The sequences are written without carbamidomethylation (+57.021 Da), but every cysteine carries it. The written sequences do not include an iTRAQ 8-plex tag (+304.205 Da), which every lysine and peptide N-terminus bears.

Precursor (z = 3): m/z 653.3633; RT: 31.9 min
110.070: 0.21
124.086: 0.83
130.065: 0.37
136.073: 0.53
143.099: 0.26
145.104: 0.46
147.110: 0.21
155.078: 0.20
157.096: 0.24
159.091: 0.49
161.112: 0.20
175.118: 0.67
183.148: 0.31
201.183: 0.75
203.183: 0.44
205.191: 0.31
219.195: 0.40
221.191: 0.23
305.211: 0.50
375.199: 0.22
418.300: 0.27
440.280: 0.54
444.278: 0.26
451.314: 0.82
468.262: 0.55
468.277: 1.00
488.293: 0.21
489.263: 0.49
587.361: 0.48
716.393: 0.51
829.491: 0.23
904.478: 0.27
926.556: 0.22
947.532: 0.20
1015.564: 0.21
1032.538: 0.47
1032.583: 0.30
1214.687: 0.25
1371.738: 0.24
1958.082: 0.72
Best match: RWAEGAGPLEVLAER
Chance of being right: 99%
Lower-ranked matches: none
Molecular formula: C80[13C]7H140N25[15N]O25 | Calculated mass: 1957.0688 Da | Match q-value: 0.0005 | Protein: Molecule interacting with CasL protein 1 (MICAL1, A0ABI7VWA0) | Species: Felis catus | Observed mass: 1957.068 Da | Stretches of unproven order: R1-G5, A6-G7, V11-L12, A13-E14
Ions assigned: 1958.082: prec | 175.118: y1 | 716.393: y6 | 305.211: whole tag | 159.091: imm. W | 587.361: y5 | 1032.538: b7 | 904.478: b5 | 1371.738: b10 | 829.491: y7 | 375.199: y3

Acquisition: The sample is from Felis catus. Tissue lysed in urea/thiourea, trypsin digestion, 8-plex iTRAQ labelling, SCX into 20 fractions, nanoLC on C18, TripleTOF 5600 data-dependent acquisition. The proteins underwent trypsin digestion. Spectrometer: TripleTOF 5600.